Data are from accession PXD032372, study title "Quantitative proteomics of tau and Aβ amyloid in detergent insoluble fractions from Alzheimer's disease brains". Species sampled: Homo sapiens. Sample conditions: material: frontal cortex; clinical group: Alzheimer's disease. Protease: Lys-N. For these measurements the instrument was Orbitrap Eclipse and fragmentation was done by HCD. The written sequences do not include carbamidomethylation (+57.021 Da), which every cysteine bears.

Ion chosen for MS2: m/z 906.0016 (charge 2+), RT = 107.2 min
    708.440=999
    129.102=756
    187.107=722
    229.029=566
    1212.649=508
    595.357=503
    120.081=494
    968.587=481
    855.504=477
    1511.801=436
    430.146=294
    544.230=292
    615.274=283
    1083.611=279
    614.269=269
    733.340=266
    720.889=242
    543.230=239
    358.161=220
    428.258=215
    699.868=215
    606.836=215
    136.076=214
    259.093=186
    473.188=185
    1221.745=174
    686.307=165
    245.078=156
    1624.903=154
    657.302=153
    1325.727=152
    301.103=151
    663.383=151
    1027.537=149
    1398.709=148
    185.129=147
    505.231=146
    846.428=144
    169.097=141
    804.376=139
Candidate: KNAPAIIFIDELDAIAP, 99%
PTMs: none | Formula: C84H135N19O25 | Calculated monoisotopic mass: 1809.9877 Da | Precursor error: +0.5 ppm | Bonds covered: 10 of 16 | Stretches of unproven order: K1-I6, A16-P17
Matched peaks: 120.081 [F immonium], 169.097 [y2-H2O], 185.129 [int(AI)], 187.107 [y2], 245.078 [int(DE)], 358.161 [int(IDE)], 428.258 [b8^2], 473.188 [int(DELD)], 505.231 [int(FIDE)], 595.357 [b6], 606.836 [b11^2], 663.383 [b12^2], 708.440 [b7], 720.889 [b13^2], 855.504 [b8], 968.587 [b9], 1083.611 [b10], 1212.649 [b11], 1325.727 [b12], 1511.801 [b14], 1624.903 [b15]